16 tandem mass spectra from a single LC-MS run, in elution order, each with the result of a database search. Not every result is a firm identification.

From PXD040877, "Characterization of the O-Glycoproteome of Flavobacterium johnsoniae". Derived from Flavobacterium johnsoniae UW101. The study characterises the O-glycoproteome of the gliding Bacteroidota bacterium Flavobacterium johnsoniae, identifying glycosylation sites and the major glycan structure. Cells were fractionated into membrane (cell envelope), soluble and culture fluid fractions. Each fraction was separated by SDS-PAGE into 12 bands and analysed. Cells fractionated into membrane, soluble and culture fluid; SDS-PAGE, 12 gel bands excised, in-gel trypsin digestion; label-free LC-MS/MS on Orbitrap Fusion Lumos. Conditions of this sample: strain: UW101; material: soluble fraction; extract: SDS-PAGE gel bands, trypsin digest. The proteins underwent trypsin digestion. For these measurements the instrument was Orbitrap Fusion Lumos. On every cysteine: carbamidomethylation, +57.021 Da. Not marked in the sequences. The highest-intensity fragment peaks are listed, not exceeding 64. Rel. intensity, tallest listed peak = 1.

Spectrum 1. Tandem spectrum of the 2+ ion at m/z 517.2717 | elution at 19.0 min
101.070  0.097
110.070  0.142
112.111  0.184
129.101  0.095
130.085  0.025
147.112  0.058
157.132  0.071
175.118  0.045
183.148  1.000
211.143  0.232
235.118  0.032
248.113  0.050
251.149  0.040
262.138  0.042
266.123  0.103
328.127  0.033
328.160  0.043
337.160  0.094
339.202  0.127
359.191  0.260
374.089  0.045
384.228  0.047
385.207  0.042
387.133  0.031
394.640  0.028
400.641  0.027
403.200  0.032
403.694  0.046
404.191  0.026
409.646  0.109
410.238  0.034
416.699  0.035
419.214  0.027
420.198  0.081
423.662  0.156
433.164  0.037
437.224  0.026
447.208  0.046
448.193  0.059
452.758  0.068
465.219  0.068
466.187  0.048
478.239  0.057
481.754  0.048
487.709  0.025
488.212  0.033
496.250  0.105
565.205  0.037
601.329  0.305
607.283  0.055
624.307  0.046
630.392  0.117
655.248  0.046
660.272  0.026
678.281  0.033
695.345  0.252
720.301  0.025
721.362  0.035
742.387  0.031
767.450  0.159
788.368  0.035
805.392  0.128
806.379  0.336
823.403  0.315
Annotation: y1+ (147.112) | y2+ (262.138) | y3+ (359.191) | y4+ (496.250) | y5+ (624.307) | y6+ (695.345) | y7+ (823.403) | b2+ (211.143) | b3+ (339.202) | b4+ (410.238) | y1-H2O+ (129.101) | y1-NH3+ (130.085) | y4-H2O+ (478.239) | y5-NH3+ (607.283) | y7-H2O+ (805.392) | y7-NH3+ (806.379) | y7-H2O++ (403.200) | y7-NH3++ (403.694) | a2+ (183.148) | internal HP (235.118) | internal QH (266.123) | internal QAQ (328.160) | internal AQH (337.160) | internal QAQH (465.219) | imm(Q) (101.070) | imm(H) (110.070)
First choice: [+26.0157]-ALQAQHPDK
ID confidence: medium, 75%
Next best: none of these (very low, 25%)

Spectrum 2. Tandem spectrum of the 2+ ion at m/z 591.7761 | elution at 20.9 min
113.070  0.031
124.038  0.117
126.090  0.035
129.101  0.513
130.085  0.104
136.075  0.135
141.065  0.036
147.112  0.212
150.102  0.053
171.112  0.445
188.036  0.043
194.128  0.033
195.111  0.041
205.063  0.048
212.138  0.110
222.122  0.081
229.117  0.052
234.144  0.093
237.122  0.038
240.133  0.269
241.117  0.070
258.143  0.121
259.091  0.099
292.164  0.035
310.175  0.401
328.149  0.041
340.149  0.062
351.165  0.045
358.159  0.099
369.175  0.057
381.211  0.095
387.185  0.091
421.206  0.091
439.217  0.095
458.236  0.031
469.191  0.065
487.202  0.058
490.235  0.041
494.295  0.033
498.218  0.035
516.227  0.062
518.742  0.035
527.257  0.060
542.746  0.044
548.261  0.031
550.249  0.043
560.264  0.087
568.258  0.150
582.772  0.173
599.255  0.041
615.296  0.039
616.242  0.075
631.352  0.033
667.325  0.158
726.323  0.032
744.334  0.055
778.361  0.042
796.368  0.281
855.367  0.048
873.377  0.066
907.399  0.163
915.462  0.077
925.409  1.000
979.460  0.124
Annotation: y1+ (147.112) | y2+ (310.175) | y3+ (439.217) | y4+ (568.258) | y5+ (667.325) | y6+ (796.368) | y7+ (925.409) | y8++ (527.257) | b2+ (258.143) | b3+ (387.185) | b4+ (516.227) | b5+ (615.296) | b6+ (744.334) | b7+ (873.377) | y1-H2O+ (129.101) | y1-NH3+ (130.085) | y2-H2O+ (292.164) | y3-H2O+ (421.206) | y4-H2O+ (550.249) | y6-H2O+ (778.361) | y7-H2O+ (907.399) | y8-NH3++ (518.742) | b2-H2O+ (240.133) | b2-NH3+ (241.117) | b3-H2O+ (369.175) | b4-H2O+ (498.218) | b6-H2O+ (726.323) | b7-H2O+ (855.367) | prec-H2O++ (582.772) | internal EV (229.117) | internal EE (259.091) | internal EEV-H2O (340.149) | internal EEV (358.159) | internal EEVE (487.202) | imm(Y) (136.075)
First choice: [+42.0106]-SKEEVEEYK
ID confidence: fairly high, 90%

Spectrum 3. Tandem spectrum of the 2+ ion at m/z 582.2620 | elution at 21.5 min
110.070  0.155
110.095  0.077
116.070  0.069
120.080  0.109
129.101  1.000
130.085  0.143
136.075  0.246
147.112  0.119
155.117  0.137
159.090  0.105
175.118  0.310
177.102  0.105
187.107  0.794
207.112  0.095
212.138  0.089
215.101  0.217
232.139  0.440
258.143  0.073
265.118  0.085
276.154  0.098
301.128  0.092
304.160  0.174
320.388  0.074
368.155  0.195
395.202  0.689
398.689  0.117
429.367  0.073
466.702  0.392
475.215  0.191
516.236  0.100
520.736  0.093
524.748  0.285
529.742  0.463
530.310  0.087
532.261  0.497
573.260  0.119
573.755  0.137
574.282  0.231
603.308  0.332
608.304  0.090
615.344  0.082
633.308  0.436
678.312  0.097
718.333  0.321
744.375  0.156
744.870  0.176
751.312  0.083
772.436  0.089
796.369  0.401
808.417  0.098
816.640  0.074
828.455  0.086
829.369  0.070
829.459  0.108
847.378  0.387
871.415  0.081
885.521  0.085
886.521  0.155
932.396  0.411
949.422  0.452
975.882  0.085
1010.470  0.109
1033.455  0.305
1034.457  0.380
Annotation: y1+ (175.118) | y2+ (232.139) | y3+ (395.202) | y4+ (532.261) | y5+ (633.308) | y6+ (796.369) | y6++ (398.689) | y7+ (949.422) | y7++ (475.215) | y8++ (524.748) | b2+ (215.101) | b3+ (368.155) | y8-NH3++ (516.236) | b6-H2O+ (751.312) | a2+ (187.107) | prec-H2O++ (573.260) | prec-NH3++ (573.755) | internal YT (265.118) | internal HY (301.128) | imm(H) (110.070) | imm(Y) (136.075)
First choice: DVH[+15.9949]YTHYGR
ID confidence: fairly high, 90%

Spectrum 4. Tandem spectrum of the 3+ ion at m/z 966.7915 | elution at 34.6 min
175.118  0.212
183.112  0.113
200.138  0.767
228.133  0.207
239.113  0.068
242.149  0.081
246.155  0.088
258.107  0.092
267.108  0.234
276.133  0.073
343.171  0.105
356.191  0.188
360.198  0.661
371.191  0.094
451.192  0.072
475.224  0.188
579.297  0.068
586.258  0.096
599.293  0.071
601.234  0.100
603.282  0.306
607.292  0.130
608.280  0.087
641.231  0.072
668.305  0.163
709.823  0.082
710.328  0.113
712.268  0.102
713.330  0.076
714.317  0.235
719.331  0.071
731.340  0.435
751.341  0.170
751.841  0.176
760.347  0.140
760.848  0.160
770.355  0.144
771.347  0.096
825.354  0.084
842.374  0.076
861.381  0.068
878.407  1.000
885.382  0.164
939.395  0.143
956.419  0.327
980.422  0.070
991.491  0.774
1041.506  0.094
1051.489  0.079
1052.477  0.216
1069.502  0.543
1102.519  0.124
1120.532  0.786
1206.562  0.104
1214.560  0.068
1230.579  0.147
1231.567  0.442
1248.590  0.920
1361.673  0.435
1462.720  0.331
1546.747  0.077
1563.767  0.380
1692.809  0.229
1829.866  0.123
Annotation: y1+ (175.118) | y2+ (246.155) | y3+ (360.198) | y4+ (475.224) | y5+ (603.282) | y6+ (731.340) | y7+ (878.407) | y8+ (991.491) | y9+ (1120.532) | y10+ (1248.590) | y11+ (1361.673) | y12+ (1462.720) | y13+ (1563.767) | y14+ (1692.809) | y15+ (1829.866) | b2+ (228.133) | b3+ (356.191) | b5+ (607.292) | b6+ (770.355) | b7+ (885.382) | b8+ (956.419) | b9+ (1069.502) | b10+ (1206.562) | b11++ (668.305) | y3-NH3+ (343.171) | y5-NH3+ (586.258) | y6-H2O+ (713.330) | y6-NH3+ (714.317) | y7-NH3+ (861.381) | y9-H2O+ (1102.519) | y10-H2O+ (1230.579) | y10-NH3+ (1231.567) | y13-NH3+ (1546.747) | b8-NH3+ (939.395) | b9-H2O+ (1051.489) | b9-NH3+ (1052.477) | b12-H2O++ (709.823) | b13-H2O++ (760.347) | a2+ (200.138) | a5+ (579.297) | a9+ (1041.506) | internal HE-CO (239.113) | internal LQ (242.149) | internal QE (258.107) | internal HE (267.108) | internal FQ (276.133) | internal IQE (371.191) | b12-H2O++ isotope (710.328) | b13-H2O++ isotope (760.848)
First choice: NLQNHYN[+0.9840]AIHETTIQELFQQDNAR
ID confidence: fairly high, 95%

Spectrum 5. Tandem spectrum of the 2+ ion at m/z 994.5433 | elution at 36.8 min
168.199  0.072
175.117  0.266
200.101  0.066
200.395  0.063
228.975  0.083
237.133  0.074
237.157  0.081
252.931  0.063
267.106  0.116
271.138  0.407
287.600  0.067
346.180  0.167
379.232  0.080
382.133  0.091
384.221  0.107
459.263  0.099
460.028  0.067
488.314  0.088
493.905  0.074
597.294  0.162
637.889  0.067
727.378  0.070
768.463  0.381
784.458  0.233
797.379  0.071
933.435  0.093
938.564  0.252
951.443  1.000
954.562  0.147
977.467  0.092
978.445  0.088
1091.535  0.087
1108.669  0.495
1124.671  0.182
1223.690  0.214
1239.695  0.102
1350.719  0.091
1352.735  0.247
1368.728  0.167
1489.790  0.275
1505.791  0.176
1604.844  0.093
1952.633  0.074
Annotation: y1+ (175.117) | y3+ (346.180) | y4+ (459.263) | y7+ (784.458) | y9+ (954.562) | y11+ (1124.671) | y12+ (1239.695) | y13+ (1368.728) | y14+ (1505.791) | y15+ (1604.844) | b3+ (271.138) | b4+ (384.221) | b11+ (1091.535) | y13-H2O+ (1350.719) | internal HED (382.133)
First choice: AAQIVHEDGIGIP[+15.9949]VLLGNR
ID confidence: low, 50%
Next best: AAQIVH[+15.9949]EDGIGIPVLLGNR (very low, 15%); none of these (very low, 35%)
The peaks do not settle the modification site.

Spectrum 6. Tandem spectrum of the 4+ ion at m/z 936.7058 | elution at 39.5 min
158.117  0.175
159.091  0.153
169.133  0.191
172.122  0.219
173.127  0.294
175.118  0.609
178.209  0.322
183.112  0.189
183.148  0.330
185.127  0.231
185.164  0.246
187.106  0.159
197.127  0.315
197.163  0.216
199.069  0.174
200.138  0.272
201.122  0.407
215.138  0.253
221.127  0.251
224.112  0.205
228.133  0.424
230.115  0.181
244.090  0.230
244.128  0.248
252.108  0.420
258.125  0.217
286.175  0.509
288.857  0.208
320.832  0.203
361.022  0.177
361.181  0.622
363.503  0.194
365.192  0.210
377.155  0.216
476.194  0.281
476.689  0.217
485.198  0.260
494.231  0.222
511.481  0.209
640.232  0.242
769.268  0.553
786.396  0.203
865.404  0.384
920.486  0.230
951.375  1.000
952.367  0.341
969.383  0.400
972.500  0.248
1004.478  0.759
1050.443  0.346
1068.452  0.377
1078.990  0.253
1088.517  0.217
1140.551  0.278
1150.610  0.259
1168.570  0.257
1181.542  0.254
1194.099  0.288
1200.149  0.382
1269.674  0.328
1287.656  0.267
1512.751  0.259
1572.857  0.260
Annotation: nothing assigned
First choice: no peptide assigned

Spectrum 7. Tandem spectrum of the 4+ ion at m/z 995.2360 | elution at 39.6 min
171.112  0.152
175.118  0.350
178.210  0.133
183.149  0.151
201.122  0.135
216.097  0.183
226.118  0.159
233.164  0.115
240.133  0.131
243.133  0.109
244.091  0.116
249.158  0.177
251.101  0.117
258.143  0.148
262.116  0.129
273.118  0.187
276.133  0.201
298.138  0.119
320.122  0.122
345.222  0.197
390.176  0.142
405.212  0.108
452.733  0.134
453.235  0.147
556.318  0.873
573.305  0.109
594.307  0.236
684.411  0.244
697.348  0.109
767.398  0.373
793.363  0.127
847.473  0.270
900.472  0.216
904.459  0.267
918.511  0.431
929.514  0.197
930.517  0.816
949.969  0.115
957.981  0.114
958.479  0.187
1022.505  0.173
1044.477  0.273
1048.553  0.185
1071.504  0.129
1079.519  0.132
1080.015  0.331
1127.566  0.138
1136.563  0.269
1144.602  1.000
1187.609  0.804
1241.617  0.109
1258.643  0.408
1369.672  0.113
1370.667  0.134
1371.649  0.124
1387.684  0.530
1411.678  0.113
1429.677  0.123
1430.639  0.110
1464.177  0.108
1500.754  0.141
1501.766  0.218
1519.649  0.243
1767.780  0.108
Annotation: y1+ (175.118) | y3+ (345.222) | y5+ (556.318) | y6+ (684.411) | y7+ (847.473) | y8+ (918.511) | y10+ (1144.602) | y11+ (1258.643) | y12+ (1387.684) | y16++ (900.472) | y17++ (957.981) | y18++ (1022.505) | y19++ (1079.519) | b2+ (171.112) | b3+ (258.143) | b9+ (1044.477) | b13+ (1429.677) | y10-NH3+ (1127.566) | y11-NH3+ (1241.617) | y12-H2O+ (1369.672) | y12-NH3+ (1370.667) | b3-H2O+ (240.133) | internal SQ (216.097) | internal IE (243.133) | internal NE (244.091) | internal SY (251.101) | internal NF (262.116) | internal GSQ (273.118) | internal FQ (276.133) | internal PEA (298.138) | internal FQN (390.176) | internal QYI (405.212) | y17++ isotope (958.479) | y19++ isotope (1080.015)
First choice: IGSSYFQNFIGSQYILNEN[+0.9840]GNKIENPEAYKPNAVR as its M+2 isotope
ID confidence: fairly high, 90%

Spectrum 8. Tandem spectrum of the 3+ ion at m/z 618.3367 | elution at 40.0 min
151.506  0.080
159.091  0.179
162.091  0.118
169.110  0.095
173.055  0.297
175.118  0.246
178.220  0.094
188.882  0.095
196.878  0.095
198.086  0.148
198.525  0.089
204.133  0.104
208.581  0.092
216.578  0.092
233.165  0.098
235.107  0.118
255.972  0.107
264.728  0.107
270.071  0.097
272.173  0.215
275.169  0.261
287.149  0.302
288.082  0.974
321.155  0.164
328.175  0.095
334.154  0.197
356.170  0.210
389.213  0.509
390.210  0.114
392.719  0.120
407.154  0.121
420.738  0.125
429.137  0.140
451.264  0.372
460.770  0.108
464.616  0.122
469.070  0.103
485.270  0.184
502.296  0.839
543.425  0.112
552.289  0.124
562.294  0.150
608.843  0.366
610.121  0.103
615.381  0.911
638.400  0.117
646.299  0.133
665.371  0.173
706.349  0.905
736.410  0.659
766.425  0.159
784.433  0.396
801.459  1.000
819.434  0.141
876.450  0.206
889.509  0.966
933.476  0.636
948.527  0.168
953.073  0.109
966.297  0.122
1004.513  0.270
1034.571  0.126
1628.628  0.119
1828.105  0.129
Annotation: y1+ (175.118) | y2+ (272.173) | y4+ (562.294) | y6+ (706.349) | y7+ (819.434) | y8+ (876.450) | y9+ (933.476) | y10+ (1004.513) | b3+ (356.170) | b5+ (552.289) | b6+ (665.371) | b7+ (736.410) | b9++ (460.770) | b11+ (1034.571) | a3+ (328.175)
First choice: FHAPVIAIAGGLGSFE[+14.0157]PR
ID confidence: fairly high, 85%
Next best: none of these (very low, 15%)

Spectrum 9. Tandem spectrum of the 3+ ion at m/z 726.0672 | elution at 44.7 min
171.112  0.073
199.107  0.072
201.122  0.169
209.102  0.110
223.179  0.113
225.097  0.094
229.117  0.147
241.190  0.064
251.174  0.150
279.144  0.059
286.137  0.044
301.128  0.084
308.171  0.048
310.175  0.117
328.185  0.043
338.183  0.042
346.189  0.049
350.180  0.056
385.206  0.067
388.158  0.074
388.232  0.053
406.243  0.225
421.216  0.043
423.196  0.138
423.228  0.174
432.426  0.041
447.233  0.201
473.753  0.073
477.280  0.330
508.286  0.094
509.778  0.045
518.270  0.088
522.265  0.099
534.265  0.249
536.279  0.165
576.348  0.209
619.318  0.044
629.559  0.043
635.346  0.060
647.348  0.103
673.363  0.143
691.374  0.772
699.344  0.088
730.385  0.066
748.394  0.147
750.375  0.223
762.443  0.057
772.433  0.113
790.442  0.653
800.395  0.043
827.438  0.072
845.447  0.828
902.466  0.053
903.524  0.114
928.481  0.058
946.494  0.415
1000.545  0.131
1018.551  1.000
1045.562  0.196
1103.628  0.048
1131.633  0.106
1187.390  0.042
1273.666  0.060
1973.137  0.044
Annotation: y2+ (310.175) | y3+ (447.233) | y4+ (534.265) | y5+ (647.348) | y6+ (748.394) | y7+ (845.447) | y7++ (423.228) | y8+ (946.494) | y8++ (473.753) | y9+ (1045.562) | y11+ (1273.666) | b3+ (406.243) | b4+ (477.280) | b5+ (576.348) | b6+ (691.374) | b6++ (346.189) | b7+ (790.442) | b8+ (903.524) | b9+ (1018.551) | b9++ (509.778) | b10+ (1131.633) | y6-H2O+ (730.385) | y7-H2O+ (827.438) | y8-H2O+ (928.481) | b2-H2O+ (251.174) | b3-H2O+ (388.232) | b6-H2O+ (673.363) | b7-H2O+ (772.433) | b9-H2O+ (1000.545) | a2+ (241.190) | a7+ (762.443) | internal AV (171.112) | internal TP (199.107) | internal VT (201.122) | internal HA (209.102) | internal SH (225.097) | internal ID (229.117) | internal AVD (286.137) | internal HY (301.128) | internal HAV (308.171) | internal DVI (328.185) | internal LSH (338.183) | internal AVDV (385.206) | internal SHY (388.158) | internal HAVD (423.196) | internal PTLSH (536.279) | internal PTLSHY (699.344)
First choice: [+42.0106]-LIHAVDVIDIVTPTLSHYK
ID confidence: medium, 80%
Next best: none of these (very low, 20%)

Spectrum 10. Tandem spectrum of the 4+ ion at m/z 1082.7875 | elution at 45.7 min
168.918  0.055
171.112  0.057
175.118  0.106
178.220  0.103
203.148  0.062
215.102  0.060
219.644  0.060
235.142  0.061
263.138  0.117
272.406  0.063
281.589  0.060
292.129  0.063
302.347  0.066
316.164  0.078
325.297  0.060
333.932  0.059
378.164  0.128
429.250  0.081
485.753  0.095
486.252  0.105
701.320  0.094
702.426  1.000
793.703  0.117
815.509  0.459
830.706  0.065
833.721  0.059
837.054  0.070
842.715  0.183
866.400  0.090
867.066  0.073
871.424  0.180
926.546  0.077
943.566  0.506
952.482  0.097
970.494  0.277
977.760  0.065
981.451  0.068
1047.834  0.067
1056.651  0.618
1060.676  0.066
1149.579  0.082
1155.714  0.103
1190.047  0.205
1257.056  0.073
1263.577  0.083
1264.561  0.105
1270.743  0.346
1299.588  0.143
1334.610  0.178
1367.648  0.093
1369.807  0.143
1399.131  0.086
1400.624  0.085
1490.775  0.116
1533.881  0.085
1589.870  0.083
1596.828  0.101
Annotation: y1+ (175.118) | y6+ (702.426) | y7+ (815.509) | y8+ (943.566) | y9+ (1056.651) | y10+ (1155.714) | y11+ (1270.743) | y12+ (1369.807) | b1+ (171.112) | b4+ (486.252) | b7+ (871.424) | b8+ (970.494) | b8++ (485.753) | b14+ (1596.828) | b21++ (1190.047) | b21+++ (793.703) | b22++ (1263.577) | b22+++ (842.715) | b23+++ (866.400) | b24++ (1334.610) | y8-NH3+ (926.546) | b8-H2O+ (952.482) | internal VD (215.102) | internal YV-CO (235.142) | internal YV (263.138) | internal QY (292.129) | internal PAF (316.164) | internal ETF (378.164) | internal IPAF (429.250)
First choice: [+42.0106]-KVSETFHVPTVTDIHTNEDADM[+15.9949]AAQYVDVLQIPAFLVR
ID confidence: very low, 35%
Next best: none of these (medium, 65%)

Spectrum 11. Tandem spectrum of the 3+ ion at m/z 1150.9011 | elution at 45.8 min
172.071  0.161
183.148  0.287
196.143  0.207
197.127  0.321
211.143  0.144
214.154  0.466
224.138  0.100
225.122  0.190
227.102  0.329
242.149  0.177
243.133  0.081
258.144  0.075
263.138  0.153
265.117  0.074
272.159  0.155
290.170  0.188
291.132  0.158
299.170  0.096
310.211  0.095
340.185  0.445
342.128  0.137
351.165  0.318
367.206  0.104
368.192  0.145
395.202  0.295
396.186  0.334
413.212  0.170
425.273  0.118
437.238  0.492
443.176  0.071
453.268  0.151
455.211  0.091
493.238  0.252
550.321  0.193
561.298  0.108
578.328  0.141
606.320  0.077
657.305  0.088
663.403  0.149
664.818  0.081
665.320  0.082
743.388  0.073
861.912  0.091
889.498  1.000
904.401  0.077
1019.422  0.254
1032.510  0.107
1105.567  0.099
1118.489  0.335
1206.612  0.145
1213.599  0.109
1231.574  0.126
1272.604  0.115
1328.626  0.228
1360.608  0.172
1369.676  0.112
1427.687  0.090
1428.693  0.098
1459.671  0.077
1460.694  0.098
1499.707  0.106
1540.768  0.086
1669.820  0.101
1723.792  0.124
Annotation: y2+ (290.170) | y3+ (437.238) | y4+ (550.321) | y5+ (663.403) | y7+ (889.498) | y9+ (1105.567) | y10+ (1206.612) | y11+ (1369.676) | b2+ (242.149) | b3+ (299.170) | b4+ (413.212) | y2-H2O+ (272.159) | b2-H2O+ (224.138) | b2-NH3+ (225.122) | b4-H2O+ (395.202) | b4-NH3+ (396.186) | b5-NH3+ (493.238) | b6-NH3+ (606.320) | b16-NH3+ (1723.792) | b16-H2O++ (861.912) | b19-H2O++ (1032.510) | b23-H2O++ (1272.604) | a2+ (214.154) | internal GN (172.071) | internal PI-CO (183.148) | internal PI (211.143) | internal PE (227.102) | internal IE (243.133) | internal FE[+14.0157]-CO (263.138) | internal YT (265.117) | internal FE[+14.0157] (291.132) | internal PIV (310.211) | internal PEL (340.185) | internal DPE (342.128) | internal TDPE (443.176) | internal PELI (453.268) | internal DPEL (455.211) | internal PELIFE[+14.0157] (743.388)
First choice: QLGNPIVSTSIRDEDDVIEYTTDPELIFE[+14.0157]K
ID confidence: low, 40%
Next best: none of these (low, 60%)

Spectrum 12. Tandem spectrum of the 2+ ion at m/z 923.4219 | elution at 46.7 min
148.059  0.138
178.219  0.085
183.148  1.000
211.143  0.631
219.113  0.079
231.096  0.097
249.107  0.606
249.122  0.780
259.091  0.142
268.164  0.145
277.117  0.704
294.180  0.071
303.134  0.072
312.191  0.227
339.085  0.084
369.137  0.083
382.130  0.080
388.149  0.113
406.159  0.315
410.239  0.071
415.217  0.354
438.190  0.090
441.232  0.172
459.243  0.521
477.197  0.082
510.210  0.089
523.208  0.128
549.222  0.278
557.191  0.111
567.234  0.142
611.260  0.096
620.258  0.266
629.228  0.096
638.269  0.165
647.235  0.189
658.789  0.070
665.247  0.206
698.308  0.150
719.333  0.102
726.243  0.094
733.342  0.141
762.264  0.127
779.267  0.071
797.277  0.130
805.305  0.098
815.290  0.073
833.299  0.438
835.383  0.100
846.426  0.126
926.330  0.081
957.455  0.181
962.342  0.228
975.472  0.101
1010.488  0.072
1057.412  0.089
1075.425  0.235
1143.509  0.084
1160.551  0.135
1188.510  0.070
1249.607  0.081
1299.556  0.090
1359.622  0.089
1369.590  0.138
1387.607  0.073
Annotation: y1+ (148.059) | y2+ (249.107) | y4+ (459.243) | b2+ (277.117) | b6+ (762.264) | b7+ (833.299) | b8+ (962.342) | b9+ (1075.425) | b10+ (1188.510) | b13+ (1387.607) | y2-H2O+ (231.096) | y4-H2O+ (441.232) | b7-H2O+ (815.290) | b9-H2O+ (1057.412) | b13-H2O+ (1369.590) | a2+ (249.122) | a7+ (805.305) | internal PIT-H2O (294.180) | internal PIT (312.191)
First choice: FEEFANAEILAGAPITE + an aluminium ion in place of three protons (+23.958 Da) (site open)
ID confidence: fairly high, 90%

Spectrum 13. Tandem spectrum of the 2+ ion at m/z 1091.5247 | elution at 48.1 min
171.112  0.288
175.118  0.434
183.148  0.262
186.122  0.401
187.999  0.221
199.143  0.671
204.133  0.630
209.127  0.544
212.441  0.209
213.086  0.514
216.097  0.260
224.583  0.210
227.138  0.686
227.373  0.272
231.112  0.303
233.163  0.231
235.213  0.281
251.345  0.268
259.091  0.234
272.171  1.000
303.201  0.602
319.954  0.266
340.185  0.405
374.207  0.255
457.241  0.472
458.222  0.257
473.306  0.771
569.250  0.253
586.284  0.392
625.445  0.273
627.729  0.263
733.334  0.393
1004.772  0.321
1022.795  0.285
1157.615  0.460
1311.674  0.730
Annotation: y2+ (204.133) | y3+ (303.201) | y5+ (473.306) | y12+ (1157.615) | b2+ (227.138) | b3+ (374.207) | b6+ (733.334) | y2-H2O+ (186.122) | b2-H2O+ (209.127) | b4-H2O+ (457.241) | b5-H2O+ (586.284) | a2+ (199.143) | internal GL (171.112) | internal EE (259.091)
First choice: [+42.0106]-ALFTEEEYAENADLAGLVGK
ID confidence: low, 40%
Next best: none of these (low, 60%)

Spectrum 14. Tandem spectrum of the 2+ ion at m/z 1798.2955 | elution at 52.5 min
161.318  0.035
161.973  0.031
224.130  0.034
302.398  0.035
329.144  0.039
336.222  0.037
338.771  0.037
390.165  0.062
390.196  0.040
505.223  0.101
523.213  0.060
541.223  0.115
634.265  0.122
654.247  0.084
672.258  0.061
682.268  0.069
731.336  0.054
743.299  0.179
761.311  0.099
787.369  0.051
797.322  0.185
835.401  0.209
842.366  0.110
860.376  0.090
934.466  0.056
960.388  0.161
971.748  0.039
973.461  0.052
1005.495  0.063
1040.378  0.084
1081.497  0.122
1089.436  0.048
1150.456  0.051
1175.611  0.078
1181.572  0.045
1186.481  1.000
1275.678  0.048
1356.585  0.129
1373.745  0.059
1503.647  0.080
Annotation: y3+ (390.196) | y4+ (505.223) | y5+ (634.265) | y6+ (797.322) | y7+ (960.388) | y8+ (1089.436) | y9+ (1186.481) | y11+ (1356.585) | y12+ (1503.647) | b4+ (329.144) | b8+ (761.311) | b9+ (860.376) | b10+ (973.461) | b6-H2O+ (541.223) | b7-H2O+ (672.258) | b8-H2O+ (743.299) | b9-H2O+ (842.366) | internal PEY (390.165) | internal PEYYE (682.268)
First choice: EGAAETMAVLEEYNQINDLFGLPEYYEDQDK as its M+1 isotope
ID confidence: medium, 75%
Next best: EGAAETMAVLEEYN[+0.9840]QINDLFGLPEYYEDQDK (very low, 5%); EGAAETMAVLEEYNQIN[+0.9840]DLFGLPEYYEDQDK (very low, 5%)
The extra dalton could be deamidation or an isotope peak.

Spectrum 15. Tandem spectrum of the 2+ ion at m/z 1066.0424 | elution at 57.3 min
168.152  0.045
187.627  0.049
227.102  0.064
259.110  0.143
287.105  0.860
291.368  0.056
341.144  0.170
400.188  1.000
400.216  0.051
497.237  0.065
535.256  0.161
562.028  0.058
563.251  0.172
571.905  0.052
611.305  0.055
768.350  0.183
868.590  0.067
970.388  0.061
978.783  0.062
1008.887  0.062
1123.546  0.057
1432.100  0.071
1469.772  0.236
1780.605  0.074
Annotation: y13+ (1469.772) | b2+ (287.105) | b3+ (400.188) | b4+ (563.251) | a2+ (259.110) | a4+ (535.256) | internal PE (227.102) | internal PEN (341.144)
First choice: [+26.0157]-MELYVPENIAQDIIEISK
ID confidence: low, 40%
Next best: none of these (low, 60%)

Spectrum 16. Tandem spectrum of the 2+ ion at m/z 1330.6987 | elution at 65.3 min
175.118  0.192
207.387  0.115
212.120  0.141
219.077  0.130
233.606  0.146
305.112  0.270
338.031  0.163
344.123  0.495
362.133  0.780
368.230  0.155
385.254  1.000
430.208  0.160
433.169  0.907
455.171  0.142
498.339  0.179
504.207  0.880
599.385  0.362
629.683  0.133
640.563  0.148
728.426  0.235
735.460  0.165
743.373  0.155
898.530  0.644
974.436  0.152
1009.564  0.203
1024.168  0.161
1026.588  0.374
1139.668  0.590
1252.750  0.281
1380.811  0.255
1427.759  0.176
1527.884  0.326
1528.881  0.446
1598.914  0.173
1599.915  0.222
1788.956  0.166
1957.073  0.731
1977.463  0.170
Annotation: y1+ (175.118) | y3+ (385.254) | y4+ (498.339) | y5+ (599.385) | y6+ (728.426) | y8+ (898.530) | y9+ (1026.588) | y10+ (1139.668) | y11+ (1252.750) | y12+ (1380.811) | y13+ (1527.884) | y14+ (1598.914) | y17+ (1957.073) | b2+ (305.112) | b3+ (362.133) | b4+ (433.169) | b5+ (504.207) | y3-NH3+ (368.230) | y9-NH3+ (1009.564) | b3-H2O+ (344.123) | internal PFNA (430.208) | y13+ isotope (1528.881) | y14+ isotope (1599.915)
First choice: [+42.0106]-DFGAALSPFNAFQIIQGLETLPIR
ID confidence: fairly high, 90%